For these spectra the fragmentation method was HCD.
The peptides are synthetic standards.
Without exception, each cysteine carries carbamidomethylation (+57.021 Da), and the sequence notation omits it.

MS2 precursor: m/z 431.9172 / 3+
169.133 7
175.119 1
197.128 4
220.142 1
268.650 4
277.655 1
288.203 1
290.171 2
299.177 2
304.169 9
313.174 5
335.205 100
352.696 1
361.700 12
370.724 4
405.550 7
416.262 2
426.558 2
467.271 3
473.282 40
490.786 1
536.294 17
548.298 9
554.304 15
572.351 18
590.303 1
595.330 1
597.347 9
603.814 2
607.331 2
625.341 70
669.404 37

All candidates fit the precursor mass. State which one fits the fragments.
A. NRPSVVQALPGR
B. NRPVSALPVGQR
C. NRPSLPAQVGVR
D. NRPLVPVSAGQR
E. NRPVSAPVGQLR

Best fit: E
Matches among the b and y ions: 4 for A, 9 for B, 1 for C, 1 for D and 14 for E.

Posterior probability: 0.99
Assigned peaks:
ion	m/z
internal PV-CO	169.133
y1	175.119
internal PV	197.128
b5-H2O++	268.650
b5++	277.655
y2	288.203
b6-H2O++	304.169
b6++	313.174
y6++	335.205
b7-H2O++	352.696
b7++	361.700
y7++	370.724
y3	416.262
b4	467.271
y4	473.282
b5-H2O	536.294
b5	554.304
y5	572.351
a6	597.347
b6-H2O	607.331
b6	625.341
y6	669.404